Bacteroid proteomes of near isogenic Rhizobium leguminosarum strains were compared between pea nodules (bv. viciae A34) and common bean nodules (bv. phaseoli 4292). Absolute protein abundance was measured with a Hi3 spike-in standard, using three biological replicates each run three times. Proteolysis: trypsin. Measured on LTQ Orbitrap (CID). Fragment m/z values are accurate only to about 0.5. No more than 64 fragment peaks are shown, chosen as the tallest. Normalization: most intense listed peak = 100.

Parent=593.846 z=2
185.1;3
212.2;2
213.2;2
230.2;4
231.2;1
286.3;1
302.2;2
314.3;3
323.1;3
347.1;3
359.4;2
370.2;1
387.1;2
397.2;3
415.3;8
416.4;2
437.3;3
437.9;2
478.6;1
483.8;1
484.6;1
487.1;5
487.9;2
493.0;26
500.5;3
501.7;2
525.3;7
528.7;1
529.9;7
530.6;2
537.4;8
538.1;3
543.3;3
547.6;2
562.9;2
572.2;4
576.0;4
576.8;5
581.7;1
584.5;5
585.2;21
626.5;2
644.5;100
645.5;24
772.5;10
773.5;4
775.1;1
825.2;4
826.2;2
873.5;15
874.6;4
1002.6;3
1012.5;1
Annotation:
185.1	b2
314.3	b3
347.1	y3
397.2	b4-H2O
415.3	b4
416.4	b4+i
437.3	y8^2
493.0	y9-H2O^2
537.4	y10^2
543.3	b5
585.2	precursor-H2O^2
626.5	y6-H2O
644.5	y6
645.5	y6+i
772.5	y7
773.5	y7+i
873.5	y8
874.6	y8+i
1002.6	y9
Peptide candidates:
1) LAETKPTVATR, 0.99
PTMs: none; Formula: C51H91N15O17; Calculated monoisotopic mass: 1185.6717 Da; Explained intensity: 74%; Backbone bonds with an ion: 6 of 10